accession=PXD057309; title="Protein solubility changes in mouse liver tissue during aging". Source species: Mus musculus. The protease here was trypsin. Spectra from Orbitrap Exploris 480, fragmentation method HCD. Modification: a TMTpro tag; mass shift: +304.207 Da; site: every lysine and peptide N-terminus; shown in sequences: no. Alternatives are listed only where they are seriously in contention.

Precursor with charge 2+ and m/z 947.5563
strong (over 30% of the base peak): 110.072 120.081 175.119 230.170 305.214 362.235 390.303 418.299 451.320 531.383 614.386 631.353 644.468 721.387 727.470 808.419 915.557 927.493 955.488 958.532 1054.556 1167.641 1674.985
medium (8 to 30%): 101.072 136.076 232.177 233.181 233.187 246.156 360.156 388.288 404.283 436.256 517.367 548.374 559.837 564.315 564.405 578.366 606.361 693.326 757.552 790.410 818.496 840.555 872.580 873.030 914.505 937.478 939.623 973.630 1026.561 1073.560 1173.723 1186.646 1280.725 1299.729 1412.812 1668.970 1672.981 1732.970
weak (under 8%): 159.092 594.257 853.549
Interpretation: GPFDSFVILYK (very high)
Mods: only the fixed ones
Calculated mass: 1893.0897 Da
Mass error: +4.4 ppm
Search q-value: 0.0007
Precursor neutral mass: 1893.098 Da
Order not shown by the fragments: P2-F3
Interpreted peaks: 451.32 = y1; 614.39 = y2; 727.47 = y3; 840.56 = y4; 939.62 = y5; 1173.72 = y7; 362.24 = b1; 606.36 = b3; 721.39 = b4; 808.42 = b5; 955.49 = b6; 1054.56 = b7; 1167.64 = b8; 1280.73 = b9; 790.41 = b5-18; 937.48 = b6-18; 578.37 = a3; 927.49 = a6; 1026.56 = a7; 360.16 = internal PFD; 594.26 = internal PFDSF; 693.33 = internal PFDSFV; 120.08 = imm(F); 136.08 = imm(Y); 305.21 = intact tag